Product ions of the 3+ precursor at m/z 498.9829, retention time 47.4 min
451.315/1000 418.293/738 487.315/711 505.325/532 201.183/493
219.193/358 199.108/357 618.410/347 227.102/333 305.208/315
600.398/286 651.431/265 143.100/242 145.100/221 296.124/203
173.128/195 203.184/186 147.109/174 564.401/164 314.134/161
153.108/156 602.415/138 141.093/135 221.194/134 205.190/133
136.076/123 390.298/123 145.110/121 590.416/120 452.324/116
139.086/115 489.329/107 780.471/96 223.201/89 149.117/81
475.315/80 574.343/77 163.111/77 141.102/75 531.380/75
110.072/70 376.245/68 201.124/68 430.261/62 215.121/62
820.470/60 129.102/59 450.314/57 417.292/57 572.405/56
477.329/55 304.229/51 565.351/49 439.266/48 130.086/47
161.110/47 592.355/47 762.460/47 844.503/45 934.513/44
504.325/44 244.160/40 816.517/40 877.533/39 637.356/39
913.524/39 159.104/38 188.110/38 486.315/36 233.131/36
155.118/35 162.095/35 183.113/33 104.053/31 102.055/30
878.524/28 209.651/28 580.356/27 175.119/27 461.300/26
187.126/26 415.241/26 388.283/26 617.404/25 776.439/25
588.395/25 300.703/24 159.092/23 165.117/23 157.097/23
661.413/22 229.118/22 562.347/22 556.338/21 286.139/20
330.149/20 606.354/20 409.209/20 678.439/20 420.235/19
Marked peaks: 102.055 = imm(E), 173.128 = int. SL-CO, 183.113 = int. SL-H2O, 199.108 = int. PE-CO, 201.124 = int. SL, 227.102 = int. PE, 296.124 = int. PES-H2O, 305.208 = cleaved tag, 314.134 = int. PES, 390.298 = a(1), 418.293 = b(1), 430.261 = y(5)-H2O 2+, 439.266 = y(5) 2+, 451.315 = y(1), 477.329 = a(2), 487.315 = b(2)-H2O, 505.325 = b(2), 564.401 = y(2), 590.416 = a(3), 600.398 = b(3)-H2O, 618.410 = b(3), 651.431 = y(3), 762.460 = y(4)-H2O, 780.471 = y(4), 844.503 = b(5), 913.524 = b(6)-H2O
ID: (+304.21)-ISLPESLK(+304.21) 98%
Modified residues: an iTRAQ 8-plex tag on the N-terminus and an iTRAQ 8-plex tag on K8 | Formula: C54[13C]14H119N15[15N]2O19 | Error: -0.7 ppm | Bond coverage: 7 of 7 | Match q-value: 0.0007 | Order not shown by the fragments: none

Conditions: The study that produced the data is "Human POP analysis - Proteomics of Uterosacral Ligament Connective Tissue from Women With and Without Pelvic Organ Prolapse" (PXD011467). Species sampled: Homo sapiens. The digestion used trypsin. Recorded on Q Exactive.